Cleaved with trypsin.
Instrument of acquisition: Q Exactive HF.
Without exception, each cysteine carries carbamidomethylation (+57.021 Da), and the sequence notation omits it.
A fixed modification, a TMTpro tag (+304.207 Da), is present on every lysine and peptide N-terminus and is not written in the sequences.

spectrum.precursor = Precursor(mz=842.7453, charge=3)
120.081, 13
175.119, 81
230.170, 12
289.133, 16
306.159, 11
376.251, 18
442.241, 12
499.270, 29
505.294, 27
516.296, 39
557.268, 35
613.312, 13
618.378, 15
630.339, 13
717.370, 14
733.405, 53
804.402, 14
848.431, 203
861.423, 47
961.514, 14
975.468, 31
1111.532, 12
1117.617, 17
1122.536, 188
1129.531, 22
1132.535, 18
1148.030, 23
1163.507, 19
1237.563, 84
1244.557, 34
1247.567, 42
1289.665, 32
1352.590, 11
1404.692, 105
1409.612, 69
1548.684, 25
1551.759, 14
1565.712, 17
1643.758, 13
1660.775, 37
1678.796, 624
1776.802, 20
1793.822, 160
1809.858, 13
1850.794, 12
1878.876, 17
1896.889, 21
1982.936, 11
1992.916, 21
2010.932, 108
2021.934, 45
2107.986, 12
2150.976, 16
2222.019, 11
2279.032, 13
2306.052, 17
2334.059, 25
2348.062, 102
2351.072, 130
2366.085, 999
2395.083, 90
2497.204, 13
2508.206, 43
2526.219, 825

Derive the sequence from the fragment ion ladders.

Since the precursor at m/z 842.7453 has charge 3+, its neutral mass is 2525.214 Da.

Take water plus a proton (19.018) as the start and read the y series from the C-terminus:
y1 175.119: +156.101 = R
y2 306.159: +131.040 = M
y4 516.296: +210.137 = a gap that fits L/I + P (order open)
y5 630.339: +114.043 = N
y6 717.370: +87.031 = S
y7 804.402: +87.032 = S
y8 861.423: +57.021 = G
y9 975.468: +114.045 = N
y10 1122.536: +147.068 = F
y11 1237.563: +115.027 = D
y12 1352.590: +115.027 = D
y13 1409.612: +57.022 = G
y14 1565.712: +156.100 = R
y15 1678.796: +113.084 = L/I
y16 1793.822: +115.026 = D
y18 2021.934: +228.112 = a gap that fits D + L/I, or E + V, or M + P (order open)
y19 2150.976: +129.042 = E
From the last y ion up to MH+: 375.25 = A with the terminal +304.21

The b ladder begins at 1.007 (a proton) and is read from the N-terminus:
b1 376.251: +375.244 = A with the terminal +304.21
b2 505.294: +129.043 = E
b3 618.378: +113.084 = L/I
b4 733.405: +115.027 = D
b5 848.431: +115.026 = D
b6 961.514: +113.083 = L/I
b7 1117.617: +156.103 = R
b9 1289.665: +172.048 = a gap that fits D + G (order open)
b10 1404.692: +115.027 = D
b11 1551.759: +147.067 = F
b? 1809.858: +258.099 = a mass that would fit E + E
b? 1896.889: +87.031 = S
b? 2010.932: +114.043 = N
b? 2107.986: +97.054 = P
Final b -> MH+ less water: 400.22 = a gap (residues unknown)

From b 2107.986, y 306.159 and the neutral mass: 113.08 = L/I

Record: peptide AELDDLRGDDFNGSSNPLMR, matched; mass 2525.214 Da, calculated. Telling L from I takes more than these masses.

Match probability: 0.99
Fragment assignments:
120.081 → Imm-F
175.119 → y1
289.133 → y2-NH3
306.159 → y2
376.251 → b1
442.241 → int. DLRG
499.270 → y4-NH3
505.294 → b2
516.296 → y4
613.312 → y5-NH3
618.378 → b3
630.339 → y5
717.370 → y6
733.405 → b4
804.402 → y7
848.431 → b5
861.423 → y8
961.514 → b6
975.468 → y9
1117.617 → b7
1122.536 → y10
1237.563 → y11
1289.665 → b9
1352.590 → y12
1404.692 → b10
1409.612 → y13
1548.684 → y14-NH3
1551.759 → b11
1565.712 → y14
1660.775 → y15-H2O
1678.796 → y15
1776.802 → y16-NH3
1793.822 → y16
1809.858 → b14
1878.876 → b15-H2O
1896.889 → b15
1982.936 → a16
1992.916 → b16-H2O
2010.932 → b16
2021.934 → y18
2107.986 → b17
2150.976 → y19
2526.219 → parent